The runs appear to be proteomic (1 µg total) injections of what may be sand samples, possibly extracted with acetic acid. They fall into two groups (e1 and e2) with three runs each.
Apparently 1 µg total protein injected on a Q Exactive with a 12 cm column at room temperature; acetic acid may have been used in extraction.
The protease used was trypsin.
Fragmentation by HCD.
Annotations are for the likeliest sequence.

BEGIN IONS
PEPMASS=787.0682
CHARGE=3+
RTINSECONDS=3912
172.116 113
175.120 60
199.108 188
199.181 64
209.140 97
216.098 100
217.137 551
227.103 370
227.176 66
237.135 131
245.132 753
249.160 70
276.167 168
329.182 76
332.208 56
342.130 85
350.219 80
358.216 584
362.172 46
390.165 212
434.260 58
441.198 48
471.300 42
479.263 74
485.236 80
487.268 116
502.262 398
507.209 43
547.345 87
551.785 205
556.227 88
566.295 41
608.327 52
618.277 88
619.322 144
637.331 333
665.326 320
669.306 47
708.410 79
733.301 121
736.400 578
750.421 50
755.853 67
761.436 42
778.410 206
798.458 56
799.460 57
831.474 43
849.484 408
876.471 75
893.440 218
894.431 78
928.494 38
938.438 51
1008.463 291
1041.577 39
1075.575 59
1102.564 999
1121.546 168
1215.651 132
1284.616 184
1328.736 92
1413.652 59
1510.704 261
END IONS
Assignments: 175.12 = y1 +R, 276.17 = y2 +T, 502.26 = y4 +PE, 665.33 = y5 +Y, 778.41 = y6 +I, 893.44 = y7 +D, 1008.46 = y8 +D, 1121.55 = y9 +L, 1284.62 = y10 +Y, 1413.65 = y11 +E, 1510.70 = y12 +P, 755.85 = y12^2+, 237.14 = b2 +HV, 350.22 = b3 +I, 479.26 = b4 +E, 566.30 = b5 +S, 637.33 = b6 +A, 736.40 = b7 +V, 849.48 = b8 +I, 1075.58 = b10 +PE, 485.24 = y4-NH3, 1102.56 = y19-H2O^2+, 332.21 = b3-H2O, 619.32 = b6-H2O, 831.47 = b8-H2O, 209.14 = a2, 708.41 = a7, 199.11 = int PE-CO, 227.10 = int PE, 390.17 = int PEY, 507.21 = int YLDD, 618.28 = int PEYLD, 733.30 = int PEYLDD
Rank 1: HVIESAVIPEYLDDIYPETR (almost certain)
Elemental formula: C107H163N25O35 | Cleavages seen: 17 of 19 | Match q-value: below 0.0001 | Neutral mass: 2358.183 Da